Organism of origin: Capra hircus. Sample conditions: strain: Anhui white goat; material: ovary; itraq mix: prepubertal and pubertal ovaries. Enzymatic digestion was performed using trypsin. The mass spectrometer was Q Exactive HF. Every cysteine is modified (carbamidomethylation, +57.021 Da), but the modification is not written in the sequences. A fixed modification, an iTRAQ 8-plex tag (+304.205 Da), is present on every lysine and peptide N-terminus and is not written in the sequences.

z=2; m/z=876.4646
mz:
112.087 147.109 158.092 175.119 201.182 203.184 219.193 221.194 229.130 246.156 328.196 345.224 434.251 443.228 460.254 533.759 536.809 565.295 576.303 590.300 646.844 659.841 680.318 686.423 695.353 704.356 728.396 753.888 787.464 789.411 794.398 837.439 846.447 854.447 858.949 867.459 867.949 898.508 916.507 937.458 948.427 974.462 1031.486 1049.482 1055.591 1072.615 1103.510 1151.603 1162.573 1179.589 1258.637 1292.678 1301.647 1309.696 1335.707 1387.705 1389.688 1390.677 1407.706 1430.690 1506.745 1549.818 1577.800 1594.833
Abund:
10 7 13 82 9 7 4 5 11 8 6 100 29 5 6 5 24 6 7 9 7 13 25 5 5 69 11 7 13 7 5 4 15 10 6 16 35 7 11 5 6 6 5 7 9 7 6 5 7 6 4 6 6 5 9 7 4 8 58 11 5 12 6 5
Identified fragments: 112.09 immonium R-NH3, 158.09 y1-NH3, 175.12 y1, 229.13 y2-NH3, 246.16 y2, 328.20 y3-NH3, 345.22 y3, 434.25 b1, 443.23 y4-NH3, 460.25 y4, 533.76 b6^2, 536.81 y9^2, 565.30 b2, 590.30 b7^2, 646.84 b8^2, 659.84 y11^2, 680.32 b3, 686.42 y6, 695.35 b9-H2O^2, 704.36 b9^2, 753.89 b10^2, 787.46 y7, 789.41 b11^2, 867.46 prec-H2O^2, 867.95 prec-NH3^2, 898.51 y8-H2O, 916.51 y8, 948.43 b5-NH3, 1049.48 b6-NH3, 1055.59 y9-NH3, 1072.62 y9, 1151.60 a7, 1162.57 b7-NH3, 1179.59 b7, 1292.68 b8, 1301.65 y11-NH3, 1389.69 b9-H2O, 1390.68 b9-NH3, 1407.71 b9, 1549.82 a11, 1577.80 b11
Shortlist:
1) EMDRETLIDVAR	99%
Chemical formula: C66[13C]7H126N21[15N]O25S
Calculated monoisotopic mass: 1750.9190 Da
Mass error: -2.5 ppm
Explained intensity: 81%